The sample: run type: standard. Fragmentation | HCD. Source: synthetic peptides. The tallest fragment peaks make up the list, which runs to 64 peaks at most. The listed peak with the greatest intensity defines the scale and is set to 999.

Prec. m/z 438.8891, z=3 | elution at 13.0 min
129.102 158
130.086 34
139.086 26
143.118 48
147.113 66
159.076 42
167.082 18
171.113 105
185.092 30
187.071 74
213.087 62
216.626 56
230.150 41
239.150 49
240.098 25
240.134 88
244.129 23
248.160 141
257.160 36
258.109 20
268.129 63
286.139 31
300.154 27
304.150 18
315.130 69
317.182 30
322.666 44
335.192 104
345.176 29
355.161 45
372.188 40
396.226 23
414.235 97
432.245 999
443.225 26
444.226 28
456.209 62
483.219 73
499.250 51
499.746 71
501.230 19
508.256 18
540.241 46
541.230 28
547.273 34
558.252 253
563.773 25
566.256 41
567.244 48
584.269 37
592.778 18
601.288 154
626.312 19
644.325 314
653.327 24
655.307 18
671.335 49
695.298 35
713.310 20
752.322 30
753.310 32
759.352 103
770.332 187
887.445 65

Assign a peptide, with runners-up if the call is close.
{"LGEQKDPDPSTK": 0.99}

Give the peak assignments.
| m/z | ion |
|---|---|
| 129.102 | y(1)-H2O |
| 130.086 | y(1)-NH3 |
| 143.118 | a(2) |
| 147.113 | y(1) |
| 159.076 | int GE-CO |
| 167.082 | int PS-H2O |
| 171.113 | b(2) |
| 185.092 | int PS |
| 187.071 | int GE |
| 213.087 | int DP |
| 216.626 | y(4)(2+) |
| 230.150 | y(2)-H2O |
| 240.098 | int EQ-H2O |
| 244.129 | int KD |
| 248.160 | y(2) |
| 257.160 | int QK |
| 258.109 | int EQ |
| 268.129 | int PST-H2O |
| 286.139 | int PST |
| 300.154 | b(3) |
| 315.130 | int GEQ |
| 317.182 | y(3)-H2O |
| 322.666 | y(6)(2+) |
| 335.192 | y(3) |
| 372.188 | int QKD |
| 414.235 | y(4)-H2O |
| 432.245 | y(4) |
| 443.225 | int GEQK |
| 444.226 | y(8)(2+) |
| 456.209 | int KDPD |
| 499.250 | y(9)-H2O(2+) |
| 499.746 | y(9)-NH3(2+) |
| 501.230 | int EQKD |
| 508.256 | y(9)(2+) |
| 547.273 | y(5) |
| 563.773 | y(10)-H2O(2+) |
| 592.778 | y(11)-NH3(2+) |
| 601.288 | y(11)(2+) |
| 626.312 | y(6)-H2O |
| 644.325 | y(6) |
| 653.327 | b(6)-H2O |
| 671.335 | b(6) |
| 759.352 | y(7) |
| 887.445 | y(8) |

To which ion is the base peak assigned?
m/z 432.245 is y(4): the last 4 residues (PSTK), charge 1+.

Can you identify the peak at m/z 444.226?
The peak at m/z 444.226 is assigned to y(8)(2+), which represents the last 8 residues (KDPDPSTK), charge 2+.

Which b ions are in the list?
b2, b3 and b6.

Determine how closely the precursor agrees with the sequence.
A theoretical m/z of 438.8894 puts the error at -0.6 ppm.